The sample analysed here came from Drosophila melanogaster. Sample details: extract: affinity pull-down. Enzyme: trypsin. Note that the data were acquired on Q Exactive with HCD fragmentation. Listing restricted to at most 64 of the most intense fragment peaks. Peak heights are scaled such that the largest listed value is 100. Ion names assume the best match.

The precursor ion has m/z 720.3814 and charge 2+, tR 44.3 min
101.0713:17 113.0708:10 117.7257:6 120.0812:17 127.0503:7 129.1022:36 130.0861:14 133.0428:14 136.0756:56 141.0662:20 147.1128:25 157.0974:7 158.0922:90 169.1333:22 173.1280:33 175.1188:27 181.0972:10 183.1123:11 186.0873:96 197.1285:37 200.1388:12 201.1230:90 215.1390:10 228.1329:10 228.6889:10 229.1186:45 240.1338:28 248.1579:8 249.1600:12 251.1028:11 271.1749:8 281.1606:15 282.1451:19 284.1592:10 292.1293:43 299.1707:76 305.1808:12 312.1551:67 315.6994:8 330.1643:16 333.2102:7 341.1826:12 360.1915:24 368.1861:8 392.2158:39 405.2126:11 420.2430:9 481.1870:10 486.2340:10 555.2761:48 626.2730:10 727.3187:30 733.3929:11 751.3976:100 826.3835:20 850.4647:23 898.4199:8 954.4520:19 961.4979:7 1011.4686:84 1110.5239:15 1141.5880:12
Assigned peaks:
y1 +K 147.1128
y2 +T 248.1579
y3 +G 305.1808
y4 +S 392.2158
y5 +Y 555.2761
y7 +PV 751.3976
y8 +V 850.4647
y10 +YQ 1141.5880
b2 +NA 186.0873
b3 +I 299.1707
y1-H2O 129.1022
y1-NH3 130.0861
y7-H2O 733.3929
y9-NH3 961.4979
b3-H2O 281.1606
b3-NH3 282.1451
a2 158.0922
a3 271.1749
internal VP-CO 169.1333
internal VP 197.1285
internal QV-CO 200.1388
internal QV 228.1329
internal YS 251.1028
internal YQ 292.1293
internal PVY 360.1915
internal IYQ 405.2126
imm. Q 101.0713
imm. Y 136.0756
Call: NAIYQVPVYSGTK [0.99]
Formula: C66H102N16O20
Monoisotopic mass: 1438.7456 Da
Error: +1.8 ppm
Explained intensity: 56%
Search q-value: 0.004
Precursor neutral mass: 1438.748 Da
Cleavage: one end was not made by the enzyme
Order taken from the database: N1-A2, Y4-Q5, P7-V8